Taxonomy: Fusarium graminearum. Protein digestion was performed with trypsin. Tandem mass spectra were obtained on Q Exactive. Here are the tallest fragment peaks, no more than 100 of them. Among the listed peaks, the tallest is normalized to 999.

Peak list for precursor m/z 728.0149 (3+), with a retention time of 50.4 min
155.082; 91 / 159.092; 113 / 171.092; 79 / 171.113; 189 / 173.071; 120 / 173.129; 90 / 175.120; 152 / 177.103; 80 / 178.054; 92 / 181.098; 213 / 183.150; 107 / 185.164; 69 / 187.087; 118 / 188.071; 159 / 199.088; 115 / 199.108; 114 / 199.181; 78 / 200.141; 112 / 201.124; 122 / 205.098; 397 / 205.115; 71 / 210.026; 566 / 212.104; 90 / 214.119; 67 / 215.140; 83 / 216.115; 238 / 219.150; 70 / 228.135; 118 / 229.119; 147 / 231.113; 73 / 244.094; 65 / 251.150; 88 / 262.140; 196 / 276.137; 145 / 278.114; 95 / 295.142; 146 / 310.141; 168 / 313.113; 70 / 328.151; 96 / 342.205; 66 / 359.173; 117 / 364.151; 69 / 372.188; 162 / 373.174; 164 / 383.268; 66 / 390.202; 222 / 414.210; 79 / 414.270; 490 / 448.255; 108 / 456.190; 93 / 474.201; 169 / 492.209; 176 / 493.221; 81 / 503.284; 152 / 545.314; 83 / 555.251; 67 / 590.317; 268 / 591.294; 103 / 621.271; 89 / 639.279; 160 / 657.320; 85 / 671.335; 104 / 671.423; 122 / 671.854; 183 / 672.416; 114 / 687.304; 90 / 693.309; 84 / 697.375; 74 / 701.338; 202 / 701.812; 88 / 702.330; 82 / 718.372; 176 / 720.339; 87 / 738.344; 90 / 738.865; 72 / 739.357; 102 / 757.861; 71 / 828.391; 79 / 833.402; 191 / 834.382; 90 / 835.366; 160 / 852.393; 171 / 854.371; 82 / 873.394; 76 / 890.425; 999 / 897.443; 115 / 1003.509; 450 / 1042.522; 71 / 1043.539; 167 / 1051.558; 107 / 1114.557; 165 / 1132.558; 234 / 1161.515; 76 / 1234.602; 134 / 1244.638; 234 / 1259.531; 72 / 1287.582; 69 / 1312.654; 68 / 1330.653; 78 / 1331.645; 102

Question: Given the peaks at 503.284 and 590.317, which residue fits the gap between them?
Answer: The spacing of 87.033 matches serine (S), whose residue mass is 87.032.

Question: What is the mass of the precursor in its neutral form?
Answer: By the relation M = (m/z − 1.00728) × 3, M is 2181.023 Da.

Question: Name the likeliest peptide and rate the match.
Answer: FGATDFVNPTELGDQSIQDK (99%)

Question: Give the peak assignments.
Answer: 171.113 -> int LG; 173.129 -> int SI-CO; 177.103 -> a2; 181.098 -> int PT-H2O; 187.087 -> b2-H2O; 199.108 -> int PT; 201.124 -> int SI; 205.098 -> b2; 212.104 -> int NP; 214.119 -> int VN; 244.094 -> int DQ; 262.140 -> y2; 276.137 -> b3; 310.141 -> int PTE-H2O; 328.151 -> int PTE; 359.173 -> b4-H2O; 364.151 -> int TDF; 372.188 -> y3-H2O; 373.174 -> y3-NH3; 390.202 -> y3; 474.201 -> b5-H2O; 492.209 -> b5; 503.284 -> y4; 590.317 -> y5; 621.271 -> b6-H2O; 639.279 -> b6; 657.320 -> y12-NH3 2+; 718.372 -> y6; 720.339 -> b7-H2O; 738.344 -> b7; 833.402 -> y7; 834.382 -> b8-H2O; 835.366 -> b8-NH3; 852.393 -> b8; 873.394 -> y8-NH3; 890.425 -> y8; 1003.509 -> y9; 1132.558 -> y10; 1161.515 -> b11-H2O; 1312.654 -> y12-H2O; 1330.653 -> y12; 1331.645 -> b13-H2O

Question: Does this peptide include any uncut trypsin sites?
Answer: None.

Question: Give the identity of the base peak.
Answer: The peak at m/z 890.425 belongs to y8, i.e. the last 8 residues (GDQSIQDK), charge 1+.